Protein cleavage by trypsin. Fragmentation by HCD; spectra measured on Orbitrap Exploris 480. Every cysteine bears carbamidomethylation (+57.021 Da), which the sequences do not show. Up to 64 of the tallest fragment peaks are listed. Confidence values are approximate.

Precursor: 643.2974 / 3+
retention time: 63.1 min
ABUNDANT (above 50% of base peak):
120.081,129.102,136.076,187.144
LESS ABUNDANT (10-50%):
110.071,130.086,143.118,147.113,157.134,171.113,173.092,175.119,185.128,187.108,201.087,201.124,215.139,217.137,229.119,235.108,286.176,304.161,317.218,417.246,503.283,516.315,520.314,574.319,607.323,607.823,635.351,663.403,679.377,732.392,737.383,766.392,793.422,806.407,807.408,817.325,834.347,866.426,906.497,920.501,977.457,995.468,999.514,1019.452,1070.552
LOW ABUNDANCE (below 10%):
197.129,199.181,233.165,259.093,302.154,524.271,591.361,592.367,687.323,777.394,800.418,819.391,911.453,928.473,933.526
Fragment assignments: 136.076 -> imm. Y, 129.102 -> y_1-H2O, 574.319 -> y_6, 503.283 -> y_5, 737.383 -> y_7, 995.468 -> y_9, 866.426 -> y_8, 147.113 -> y_1, 317.218 -> y_3, 130.086 -> y_1-NH3, 834.347 -> b_8, 977.457 -> y_9-H2O, 817.325 -> b_8-NH3, 302.154 -> b_3
First choice: MGLMNSEAVEEYAGEGLK [secure]
Modifications: none | Formula: C81H130N20O30S2 | Precursor error: +0.0 ppm | Bond coverage: 9 of 17 | Stretches of unproven order: M1-L3, M4-A8, G14-E15, G16-L17